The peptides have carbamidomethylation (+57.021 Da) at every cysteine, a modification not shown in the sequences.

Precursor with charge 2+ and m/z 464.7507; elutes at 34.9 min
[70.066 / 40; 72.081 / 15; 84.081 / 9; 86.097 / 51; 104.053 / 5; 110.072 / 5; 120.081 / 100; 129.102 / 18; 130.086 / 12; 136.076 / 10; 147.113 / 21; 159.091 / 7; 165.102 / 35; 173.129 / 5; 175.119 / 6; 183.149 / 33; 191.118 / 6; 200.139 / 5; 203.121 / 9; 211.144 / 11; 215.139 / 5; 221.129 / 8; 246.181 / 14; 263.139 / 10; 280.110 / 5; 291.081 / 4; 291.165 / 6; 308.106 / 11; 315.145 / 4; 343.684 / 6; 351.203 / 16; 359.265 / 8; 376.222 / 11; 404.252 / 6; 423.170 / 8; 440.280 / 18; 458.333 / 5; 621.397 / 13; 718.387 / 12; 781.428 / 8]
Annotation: y1 +K 147.113 | y2 +V 246.181 | y3 +I 359.265 | y4 +V 458.333 | y5 +Y 621.397 | y6 +C 781.428 | b2 +FC 308.106 | y1-H2O 129.102 | y1-NH3 130.086 | a2 280.110 | internal YV 263.139 | internal YVI 376.222 | internal CYV 423.170 | V immonium 72.081 | K-NH3 immonium 84.081 | L/I immonium 86.097 | F immonium 120.081 | Y immonium 136.076
Peptide: FCYVIVK, probability 99%
Monoisotopic mass: 927.4888 Da
Share of listed intensity explained: 57%
Cleavages seen: 6 of 6
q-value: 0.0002
From protein: Pre-mRNA-processing factor 39 (PSYICH_LOCUS14912, A0A9P0D548)
Position in protein: 982-988
Protein's organism: Psylliodes chrysocephalus
Measured neutral mass: 927.487 Da
Residues whose order the peaks leave open: none

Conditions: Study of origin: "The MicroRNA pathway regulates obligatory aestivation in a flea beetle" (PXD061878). The analysed material came from Psylliodes chrysocephalus. Experimental condition: material: whole body, adult females (pool of 4). The proteins were cleaved with trypsin. For these measurements the instrument was Q Exactive and fragmentation was done by HCD.